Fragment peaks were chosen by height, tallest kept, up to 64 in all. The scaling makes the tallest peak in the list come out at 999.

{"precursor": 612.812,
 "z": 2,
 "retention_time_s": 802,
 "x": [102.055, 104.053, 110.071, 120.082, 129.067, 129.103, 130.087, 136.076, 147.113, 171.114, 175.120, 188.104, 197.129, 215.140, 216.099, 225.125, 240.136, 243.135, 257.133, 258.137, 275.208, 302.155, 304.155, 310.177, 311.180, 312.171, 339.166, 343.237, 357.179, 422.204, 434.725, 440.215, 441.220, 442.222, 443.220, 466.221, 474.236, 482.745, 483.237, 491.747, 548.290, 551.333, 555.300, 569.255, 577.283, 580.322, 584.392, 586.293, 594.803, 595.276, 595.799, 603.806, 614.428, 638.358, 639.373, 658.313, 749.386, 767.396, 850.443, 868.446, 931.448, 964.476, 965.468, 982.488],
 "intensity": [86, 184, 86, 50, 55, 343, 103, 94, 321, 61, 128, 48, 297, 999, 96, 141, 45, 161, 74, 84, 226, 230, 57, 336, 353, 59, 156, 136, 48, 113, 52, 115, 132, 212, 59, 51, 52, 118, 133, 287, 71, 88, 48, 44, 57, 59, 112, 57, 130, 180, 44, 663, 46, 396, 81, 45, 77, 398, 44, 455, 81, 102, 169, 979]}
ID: EINTESFEKK
Estimated confidence: 99%
Mods: none
Chemical formula: C53H85N13O20
Cleavages seen: 7 of 9
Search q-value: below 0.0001
Protein: Signal recognition particle receptor FtsY (ftsY, Q6LZE6)
Location: 58-67
Ion assignments:
- a(2), 215.140
- y(8), 982.488
- prec-H2O^2, 603.806
- y(7), 868.446
- y(6), 767.396
- y(5), 638.358
- y(1)-H2O, 129.103
- y(1), 147.113
- y(8)^2, 491.747
- y(2), 275.208
- y(8)-NH3, 965.468
- b(2), 243.135
- b(3)-H2O, 339.166
- b(2)-H2O, 225.125
- y(8)-NH3^2, 483.237
- y(8)-H2O^2, 482.745
- b(4)-H2O, 440.215
- y(1)-NH3, 130.087
- y(8)-H2O, 964.476
- int NT, 216.099
- a(1), 102.055
- y(6)-H2O, 749.386
- y(9)^2, 548.290
- y(7)^2, 434.725
- imm F, 120.082
- b(3), 357.179
- int NT-CO, 188.104
- b(5)-H2O, 569.255

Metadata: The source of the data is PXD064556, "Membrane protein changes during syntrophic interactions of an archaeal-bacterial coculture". The study covers Nitratidesulfovibrio vulgaris str. Hildenborough and Methanococcus maripaludis S2. Sample conditions: material: whole cells; medium: CCMA medium, anaerobic, 37 °C; time: stationary phase. Enzyme used for proteolysis: trypsin. Tandem mass spectra were obtained on Orbitrap Exploris 480 by means of HCD fragmentation.